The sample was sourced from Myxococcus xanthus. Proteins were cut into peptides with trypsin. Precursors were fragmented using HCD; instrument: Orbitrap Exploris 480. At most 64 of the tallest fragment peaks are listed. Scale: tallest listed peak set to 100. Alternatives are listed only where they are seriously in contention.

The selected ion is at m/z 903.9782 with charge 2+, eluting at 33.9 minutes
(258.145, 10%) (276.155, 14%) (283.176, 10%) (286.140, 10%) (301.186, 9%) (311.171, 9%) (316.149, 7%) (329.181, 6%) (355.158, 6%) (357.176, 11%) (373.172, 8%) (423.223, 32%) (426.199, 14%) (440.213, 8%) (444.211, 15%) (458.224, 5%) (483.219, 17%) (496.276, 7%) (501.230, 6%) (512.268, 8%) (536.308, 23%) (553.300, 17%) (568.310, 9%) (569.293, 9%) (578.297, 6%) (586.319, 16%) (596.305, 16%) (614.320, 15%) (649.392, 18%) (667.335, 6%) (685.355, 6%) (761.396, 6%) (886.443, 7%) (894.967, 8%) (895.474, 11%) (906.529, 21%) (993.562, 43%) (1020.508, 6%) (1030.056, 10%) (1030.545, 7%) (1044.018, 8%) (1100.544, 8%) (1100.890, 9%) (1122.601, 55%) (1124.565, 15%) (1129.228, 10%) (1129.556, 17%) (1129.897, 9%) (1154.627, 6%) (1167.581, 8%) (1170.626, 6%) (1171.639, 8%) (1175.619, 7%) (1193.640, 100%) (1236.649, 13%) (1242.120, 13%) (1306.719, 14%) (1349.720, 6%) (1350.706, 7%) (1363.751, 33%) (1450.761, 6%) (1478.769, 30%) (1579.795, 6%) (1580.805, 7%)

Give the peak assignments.
- 258.145: y2-H2O
- 276.155: y2
- 286.140: internal LDG
- 301.186: a4
- 311.171: b4-H2O
- 316.149: internal SLD
- 329.181: b4
- 357.176: internal DGLA
- 373.172: internal GSLD
- 423.223: y3
- 426.199: b5-H2O
- 444.211: b5
- 483.219: b6-H2O
- 501.230: b6
- 536.308: y4
- 586.319: a7
- 596.305: b7-H2O
- 614.320: b7
- 649.392: y5
- 667.335: b8-H2O
- 685.355: b8
- 894.967: prec-H2O++
- 895.474: prec-NH3++
- 906.529: y8
- 993.562: y9
- 1122.601: y10
- 1175.619: y11-H2O
- 1193.640: y11
- 1306.719: y12
- 1363.751: y13
- 1478.769: y14

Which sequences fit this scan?
AGSLDGLAESGTVLLFEK
Confidence: 0.99

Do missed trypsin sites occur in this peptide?
No missed sites.

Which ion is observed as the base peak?
At m/z 1193.640: y11, corresponding to the last 11 residues (AESGTVLLFEK), charge 1+.